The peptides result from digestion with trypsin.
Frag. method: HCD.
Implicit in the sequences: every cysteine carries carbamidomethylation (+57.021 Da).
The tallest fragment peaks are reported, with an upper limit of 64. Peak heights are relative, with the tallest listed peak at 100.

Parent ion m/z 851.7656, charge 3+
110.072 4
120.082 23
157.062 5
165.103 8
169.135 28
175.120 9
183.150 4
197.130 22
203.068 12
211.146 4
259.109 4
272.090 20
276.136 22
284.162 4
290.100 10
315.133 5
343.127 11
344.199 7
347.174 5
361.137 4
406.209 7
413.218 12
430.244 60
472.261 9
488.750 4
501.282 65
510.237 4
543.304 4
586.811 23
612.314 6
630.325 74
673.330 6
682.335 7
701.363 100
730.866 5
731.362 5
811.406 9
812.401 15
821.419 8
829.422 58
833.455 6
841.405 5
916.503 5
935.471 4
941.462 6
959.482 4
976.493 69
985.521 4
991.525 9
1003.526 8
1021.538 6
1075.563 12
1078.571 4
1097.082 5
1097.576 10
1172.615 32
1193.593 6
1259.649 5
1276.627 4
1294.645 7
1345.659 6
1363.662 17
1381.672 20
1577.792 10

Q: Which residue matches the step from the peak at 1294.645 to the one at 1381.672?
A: Measured gap 87.027 versus residue mass 87.032: a match to serine (S).

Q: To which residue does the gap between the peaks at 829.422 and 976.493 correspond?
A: The interval measures 147.071 and matches phenylalanine (F), residue mass 147.068.

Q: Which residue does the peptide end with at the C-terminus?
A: R, arginine.

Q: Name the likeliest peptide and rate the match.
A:
1. SN(deam)SAPLIHGLSDTSPVFQAEAPSAR [99%]

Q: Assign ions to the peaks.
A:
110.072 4 H immonium
120.082 23 F immonium
157.062 5 ?
165.103 8 ?
169.135 28 PV-CO internal
175.120 9 y1
183.150 4 PL-CO internal
197.130 22 PV internal
203.068 12 b2
211.146 4 PL internal
259.109 4 ?
272.090 20 b3-H2O
276.136 22 FQ internal
284.162 4 SPV internal
290.100 10 b3
315.133 5 ?
343.127 11 b4-H2O
344.199 7 PVF internal
347.174 5 FQA internal
361.137 4 b4
406.209 7 y8-H2O 2+
413.218 12 y4-NH3
430.244 60 y4
472.261 9 PVFQ internal
488.750 4 y9 2+
501.282 65 y5
510.237 4 ?
543.304 4 ?
586.811 23 y11 2+
612.314 6 y6-H2O
630.325 74 y6
673.330 6 ?
682.335 7 b14-H2O 2+
701.363 100 y7
730.866 5 b15-H2O 2+
731.362 5 b15-H2O 2+ iso1
811.406 9 y8-H2O
812.401 15 y8-NH3
821.419 8 b8
829.422 58 y8
833.455 6 ?
841.405 5 ?
916.503 5 ?
935.471 4 y18 2+
941.462 6 ?
959.482 4 ?
976.493 69 y9
985.521 4 ?
991.525 9 b10
1003.526 8 ?
1021.538 6 ?
1075.563 12 y10
1078.571 4 b11
1097.082 5 y21 2+
1097.576 10 y21 2+ iso1
1172.615 32 y11
1193.593 6 b12
1259.649 5 y12
1276.627 4 b13-H2O
1294.645 7 b13
1345.659 6 ?
1363.662 17 b14-H2O
1381.672 20 b14
1577.792 10 b16

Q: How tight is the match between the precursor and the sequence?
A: Calculation gives m/z 851.7575, hence an error of +9.5 ppm.